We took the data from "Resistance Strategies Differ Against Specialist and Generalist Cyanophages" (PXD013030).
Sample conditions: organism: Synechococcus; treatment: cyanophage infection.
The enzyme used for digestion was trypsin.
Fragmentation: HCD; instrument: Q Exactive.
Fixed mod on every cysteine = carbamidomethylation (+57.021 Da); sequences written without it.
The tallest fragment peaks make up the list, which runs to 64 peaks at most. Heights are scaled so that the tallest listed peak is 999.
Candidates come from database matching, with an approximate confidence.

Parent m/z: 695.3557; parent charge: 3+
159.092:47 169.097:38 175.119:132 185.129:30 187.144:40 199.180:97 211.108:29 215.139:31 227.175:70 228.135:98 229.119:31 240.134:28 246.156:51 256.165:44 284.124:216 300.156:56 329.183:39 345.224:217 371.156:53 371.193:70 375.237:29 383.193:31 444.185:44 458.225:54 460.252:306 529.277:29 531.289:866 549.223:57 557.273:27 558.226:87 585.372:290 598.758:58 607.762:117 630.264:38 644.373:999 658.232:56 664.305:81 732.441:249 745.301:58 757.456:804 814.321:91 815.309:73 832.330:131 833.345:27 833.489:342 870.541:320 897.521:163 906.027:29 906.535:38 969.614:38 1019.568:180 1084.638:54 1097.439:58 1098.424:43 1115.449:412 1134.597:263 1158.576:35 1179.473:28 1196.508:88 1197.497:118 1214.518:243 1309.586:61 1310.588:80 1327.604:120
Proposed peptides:
1. LNTEGDDSPADVLILADVAR 0.99
Calculated monoisotopic mass: 2083.0433 Da; Matched intensity: 71%; Cleavages seen: 15 of 19; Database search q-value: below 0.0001; Observed mass: 2083.045 Da; Residues the ladder does not order: L1-N2, G5-D7, P9-A10
Peak annotations:
* 169.097 = internal PA
* 175.119 = y1
* 185.129 = internal LA
* 199.180 = internal LI-CO
* 211.108 = b2-NH3
* 227.175 = internal LI
* 228.135 = b2
* 246.156 = y2
* 284.124 = internal PAD
* 300.156 = internal LAD
* 329.183 = b3
* 345.224 = y3
* 371.156 = internal DSPA
* 383.193 = internal PADV
* 458.225 = b4
* 460.252 = y4
* 531.289 = y5
* 644.373 = y6
* 745.301 = b7
* 757.456 = y7
* 814.321 = b8-H2O
* 815.309 = b8-NH3
* 832.330 = b8
* 870.541 = y8
* 969.614 = y9
* 1084.638 = y10
* 1097.439 = b11-H2O
* 1098.424 = b11-NH3
* 1115.449 = b11
* 1196.508 = b12-H2O
* 1197.497 = b12-NH3
* 1214.518 = b12
* 1309.586 = b13-H2O
* 1310.588 = b13-NH3
* 1327.604 = b13
Further peaks fit a co-eluting peptide: AAIDWTFPITVR, charge 2, m/z 695.38; its peaks: b3 256.165, b4 371.193, y3 375.237, b5 557.273, y5 585.372, y6 732.441, y7 833.489, y8 1019.568, y9 1134.597